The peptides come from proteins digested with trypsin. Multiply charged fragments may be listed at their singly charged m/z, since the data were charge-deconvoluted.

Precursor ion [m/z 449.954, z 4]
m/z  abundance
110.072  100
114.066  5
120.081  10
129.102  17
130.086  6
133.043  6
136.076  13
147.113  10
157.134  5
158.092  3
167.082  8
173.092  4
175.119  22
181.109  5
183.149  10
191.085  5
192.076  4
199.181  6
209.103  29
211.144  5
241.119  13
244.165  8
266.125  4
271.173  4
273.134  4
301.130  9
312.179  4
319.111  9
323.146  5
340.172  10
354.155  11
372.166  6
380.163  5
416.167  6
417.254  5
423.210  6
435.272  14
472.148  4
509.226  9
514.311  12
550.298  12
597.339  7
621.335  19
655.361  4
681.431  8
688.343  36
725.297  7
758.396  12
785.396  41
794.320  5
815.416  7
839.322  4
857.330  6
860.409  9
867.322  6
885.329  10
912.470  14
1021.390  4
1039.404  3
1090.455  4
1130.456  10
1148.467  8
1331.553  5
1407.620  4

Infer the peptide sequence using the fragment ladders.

Precursor m/z = 449.954, charge = 4+, neutral mass = 1795.787 Da.

y ladder (C-terminus first), start = water + proton (19.018):
y1 175.119: +156.101 = R
y3 435.272: +260.153 = possibly F + L/I (order not shown)
y4 550.298: +115.026 = D
y5 621.335: +71.037 = A
y6 758.396: +137.061 = H
y7 815.416: +57.020 = G
y8 912.470: +97.054 = P
Difference between MH+ and the last y ion: 884.32 = a gap that this step does not resolve

b ladder, read from the N-terminal end, beginning with a proton (1.007):
b2 301.130: +300.123 = possibly H + Y, or N + W (order not shown)
b3 372.166: +71.036 = A
b4 509.226: +137.060 = H
b6 725.297: +216.071 = possibly D + T, or E + S (order not shown)
b7 885.329: +160.032 = C(+57.02)
b9 1039.404: +154.075 = possibly G + P (order not shown)

From these steps alone: [gap 300.123]AH[gap 216.071]C[+57.0215]PGHAD[gap 260.153]R.

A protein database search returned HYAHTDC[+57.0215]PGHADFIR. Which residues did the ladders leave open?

HY weighs 300.122, for the gap of 300.123.
TD weighs 216.075, for the gap of 216.071.
FI weighs 260.152, for the gap of 260.153.
Its calculated mass is 1795.785 Da, and the precursor gives 1795.787.

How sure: 0.99
Fragment matches: immonium H 110.072; immonium F 120.081; immonium C(cam) 133.043; immonium Y 136.076; y1-NH3 158.092; y1 175.119; internal AH-CO 181.109; internal AH 209.103; internal GHA 266.125; y2-NH3 271.173; a2 273.134; b2 301.130; b3-H2O 354.155; b3 372.166; y3 435.272; b4 509.226; y4 550.298; y5 621.335; b6 725.297; y6 758.396; y7 815.416; b7-H2O 867.322; b7 885.329; y8 912.470; b9-H2O 1021.390; b9 1039.404; y12-H2O 1407.620